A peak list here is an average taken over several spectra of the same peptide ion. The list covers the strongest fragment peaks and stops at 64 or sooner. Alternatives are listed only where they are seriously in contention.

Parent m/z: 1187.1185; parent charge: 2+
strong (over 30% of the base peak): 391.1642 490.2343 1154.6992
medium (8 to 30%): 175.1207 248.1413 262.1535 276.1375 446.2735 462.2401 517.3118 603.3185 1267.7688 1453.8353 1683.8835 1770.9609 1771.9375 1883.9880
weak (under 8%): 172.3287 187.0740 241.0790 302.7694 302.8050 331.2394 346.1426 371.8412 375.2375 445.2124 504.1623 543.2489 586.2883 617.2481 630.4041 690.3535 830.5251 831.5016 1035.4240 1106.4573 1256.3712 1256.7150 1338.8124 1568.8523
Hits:
1) [+57.0215]-AFDVLSDDDALPLNSLLAAISR | 0.99
PTMs: carbamidomethylation on the N-terminus
Formula: C104H169N27O36
Calculated mass: 2372.2224 Da
Intensity explained: 88%
Species: Escherichia coli
Order not fixed by the main ion series: A1-F2, P12-N14, S15-L16
Annotation:
175.1207,y1
187.0740,internal DA
248.1413,a2
262.1535,y2
276.1375,b2
375.2375,y3
391.1642,b3
446.2735,y4
462.2401,a4
490.2343,b4
517.3118,y5
603.3185,b5
630.4041,y6
690.3535,b6
830.5251,y8
1035.4240,b9
1106.4573,b10
1154.6992,y11
1267.7688,y12
1338.8124,y13
1453.8353,y14
1568.8523,y15
1683.8835,y16
1770.9609,y17
1771.9375,y17 isotope
1883.9880,y18

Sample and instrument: Organism(s): Escherichia coli. Method used for fragmentation: HCD.